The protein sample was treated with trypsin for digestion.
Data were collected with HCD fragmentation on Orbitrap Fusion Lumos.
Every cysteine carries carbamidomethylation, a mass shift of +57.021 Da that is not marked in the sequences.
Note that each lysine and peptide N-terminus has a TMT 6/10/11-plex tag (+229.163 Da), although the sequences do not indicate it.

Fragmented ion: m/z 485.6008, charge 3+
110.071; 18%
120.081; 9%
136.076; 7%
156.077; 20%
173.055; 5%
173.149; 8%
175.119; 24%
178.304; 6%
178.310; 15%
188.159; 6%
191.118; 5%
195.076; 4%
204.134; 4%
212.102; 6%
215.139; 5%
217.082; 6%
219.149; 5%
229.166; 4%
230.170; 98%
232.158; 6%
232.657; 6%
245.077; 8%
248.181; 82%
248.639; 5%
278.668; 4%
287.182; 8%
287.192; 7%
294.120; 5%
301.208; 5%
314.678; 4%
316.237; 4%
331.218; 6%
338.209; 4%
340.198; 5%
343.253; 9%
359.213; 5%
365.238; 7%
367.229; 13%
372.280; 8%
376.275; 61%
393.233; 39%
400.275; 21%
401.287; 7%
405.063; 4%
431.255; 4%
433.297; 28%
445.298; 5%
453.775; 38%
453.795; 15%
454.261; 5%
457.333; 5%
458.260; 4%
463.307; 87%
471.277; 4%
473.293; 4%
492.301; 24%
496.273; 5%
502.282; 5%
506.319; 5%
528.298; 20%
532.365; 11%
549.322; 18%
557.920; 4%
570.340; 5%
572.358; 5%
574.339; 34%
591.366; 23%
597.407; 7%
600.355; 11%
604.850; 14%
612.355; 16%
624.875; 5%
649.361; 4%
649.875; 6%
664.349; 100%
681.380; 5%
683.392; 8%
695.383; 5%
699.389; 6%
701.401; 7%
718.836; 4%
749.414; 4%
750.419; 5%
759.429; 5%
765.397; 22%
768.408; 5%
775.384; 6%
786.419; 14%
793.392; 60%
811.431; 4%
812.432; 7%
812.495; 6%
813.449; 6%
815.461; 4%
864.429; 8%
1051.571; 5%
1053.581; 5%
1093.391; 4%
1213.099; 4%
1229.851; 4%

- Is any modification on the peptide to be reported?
  No reportable modification.

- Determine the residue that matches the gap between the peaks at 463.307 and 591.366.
  The difference is 128.059, which corresponds to glutamine (Q), residue mass 128.059.

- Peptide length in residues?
  Its length is 9 residues.

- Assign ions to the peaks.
  y1 (376.28), y2 (463.31), y2++ (232.16), y3 (591.37), b1 (393.23), b2 (492.30), b3 (549.32), b4 (664.35), b5 (793.39), b6 (864.43), y2-H2O (445.30), y3-NH3 (574.34), y3-H2O++ (287.18), b5-H2O (775.38), a1 (365.24), a5 (765.40), immonium Y (136.08), whole tag (230.17)

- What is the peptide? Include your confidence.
  YVGDEAQSK, high, 99%

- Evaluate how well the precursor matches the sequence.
  The deviation from the calculated m/z of 485.6012 is -0.9 ppm.